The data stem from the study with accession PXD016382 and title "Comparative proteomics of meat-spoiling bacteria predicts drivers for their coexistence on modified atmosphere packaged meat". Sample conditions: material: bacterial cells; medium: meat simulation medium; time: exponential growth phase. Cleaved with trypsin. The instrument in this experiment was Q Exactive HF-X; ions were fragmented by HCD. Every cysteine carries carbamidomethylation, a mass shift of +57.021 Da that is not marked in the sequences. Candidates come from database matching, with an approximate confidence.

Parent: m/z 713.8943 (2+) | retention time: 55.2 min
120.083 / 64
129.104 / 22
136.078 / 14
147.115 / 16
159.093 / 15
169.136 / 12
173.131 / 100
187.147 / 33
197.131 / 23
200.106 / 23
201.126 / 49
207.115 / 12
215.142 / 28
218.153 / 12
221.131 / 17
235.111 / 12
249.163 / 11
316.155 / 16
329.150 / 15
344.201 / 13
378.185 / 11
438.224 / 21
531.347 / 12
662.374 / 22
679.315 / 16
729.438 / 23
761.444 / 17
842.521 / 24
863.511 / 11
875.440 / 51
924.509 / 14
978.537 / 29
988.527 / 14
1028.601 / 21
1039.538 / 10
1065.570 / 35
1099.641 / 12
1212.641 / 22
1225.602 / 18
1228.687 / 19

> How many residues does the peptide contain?
Number of residues: 13.

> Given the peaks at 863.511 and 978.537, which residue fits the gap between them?
The spacing of 115.026 matches asparagine (N) with deamidation, whose residue mass is 115.027.

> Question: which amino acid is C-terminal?
Lysine [K].

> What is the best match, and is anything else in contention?
ITFSN(+0.98)GQFSILAK (confidence 99%)

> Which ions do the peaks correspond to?
| m/z | ion |
|---|---|
| 120.083 | immonium F |
| 129.104 | y1-H2O+ |
| 147.115 | y1+ |
| 187.147 | a2+ |
| 197.131 | b2-H2O+ |
| 201.126 | y2-NH3+ |
| 215.142 | b2+ |
| 218.153 | y2+ |
| 344.201 | b3-H2O+ |
| 863.511 | y8+ |
| 978.537 | y9+ |
| 1065.570 | y10+ |
| 1212.641 | y11+ |

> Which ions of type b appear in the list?
b2.

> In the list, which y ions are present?
y1, y2, y8, y9, y10 and y11.